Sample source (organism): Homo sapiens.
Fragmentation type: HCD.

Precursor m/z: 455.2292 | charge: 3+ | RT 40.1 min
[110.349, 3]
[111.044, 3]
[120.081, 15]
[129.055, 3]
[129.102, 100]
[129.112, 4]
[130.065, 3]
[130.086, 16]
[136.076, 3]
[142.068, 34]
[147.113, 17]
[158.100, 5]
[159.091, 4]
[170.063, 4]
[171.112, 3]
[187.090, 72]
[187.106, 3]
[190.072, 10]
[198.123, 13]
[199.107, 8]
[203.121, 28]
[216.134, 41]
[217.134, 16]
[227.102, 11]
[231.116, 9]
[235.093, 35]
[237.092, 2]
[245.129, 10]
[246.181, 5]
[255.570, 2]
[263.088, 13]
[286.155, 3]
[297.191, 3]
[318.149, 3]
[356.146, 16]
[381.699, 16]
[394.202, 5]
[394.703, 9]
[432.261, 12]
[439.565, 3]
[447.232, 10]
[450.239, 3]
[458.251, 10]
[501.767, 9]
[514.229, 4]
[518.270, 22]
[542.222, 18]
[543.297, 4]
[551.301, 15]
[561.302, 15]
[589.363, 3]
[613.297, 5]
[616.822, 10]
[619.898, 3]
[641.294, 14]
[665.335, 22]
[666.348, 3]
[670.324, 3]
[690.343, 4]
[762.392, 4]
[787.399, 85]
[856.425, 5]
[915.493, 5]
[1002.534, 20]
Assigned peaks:
147.113  y1
246.181  y2
432.261  y3
561.302  y4
690.343  y5
787.399  y6
394.202  y6(2+)
915.493  y7
458.251  y7(2+)
1002.534  y8
501.767  y8(2+)
551.301  y9(2+)
616.822  y10(2+)
263.088  b2
129.102  y1-18
130.086  y1-17
235.093  a2
318.149  int(MVS)
356.146  int(PEQ[Deamidated])
542.222  int(PEQ[Deamidated]W)
641.294  int(PEQ[Deamidated]WV)
159.091  imm(W)
ID: MMVSKPEQ[Deamidated]WVK
Estimated confidence: 0.99
Chemical formula: C61H98N14O17S2; Theoretical neutral mass: 1362.6676 Da; Precursor mass error: -1.3 ppm; Matched intensity: 50%; Backbone bonds with an ion: 10 of 10; Stretches of unproven order: none